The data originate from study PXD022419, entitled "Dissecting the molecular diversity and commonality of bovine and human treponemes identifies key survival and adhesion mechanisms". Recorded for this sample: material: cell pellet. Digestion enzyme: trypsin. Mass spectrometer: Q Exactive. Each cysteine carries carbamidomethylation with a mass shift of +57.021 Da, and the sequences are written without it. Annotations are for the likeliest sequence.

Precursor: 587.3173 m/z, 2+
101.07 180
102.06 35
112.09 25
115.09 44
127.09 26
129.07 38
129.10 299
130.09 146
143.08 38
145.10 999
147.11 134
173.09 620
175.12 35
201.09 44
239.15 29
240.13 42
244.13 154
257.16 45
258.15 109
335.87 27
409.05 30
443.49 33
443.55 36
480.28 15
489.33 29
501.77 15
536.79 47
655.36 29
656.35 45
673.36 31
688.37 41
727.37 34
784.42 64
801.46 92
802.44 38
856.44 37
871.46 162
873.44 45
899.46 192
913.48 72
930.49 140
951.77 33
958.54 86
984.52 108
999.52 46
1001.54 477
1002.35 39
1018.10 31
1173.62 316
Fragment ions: 147.11 [y1]; 688.37 [y5]; 801.46 [y6]; 930.49 [y7]; 1001.54 [y8]; 536.79 [y9 2+]; 173.09 [b2]; 244.13 [b3]; 899.46 [b8]; 129.10 [y1-H2O]; 130.09 [y1-NH3]; 257.16 [y2-H2O]; 258.15 [y2-NH3]; 913.48 [y7-NH3]; 984.52 [y8-NH3]; 145.10 [a2]; 871.46 [a8]; 1173.62 [precursor]; 115.09 [int(AA-CO)]; 143.08 [int(AA)]; 201.09 [int(AE)]; 101.07 [imm Q]; 102.06 [imm E]; 112.09 [imm R-NH3]
Candidate sequences:
#1 TAAELRQEQK: very high, 99%
PTMs: none; Molecular formula: C48H84N16O18; Precursor mass error: +4.3 ppm; Matched intensity: 83%; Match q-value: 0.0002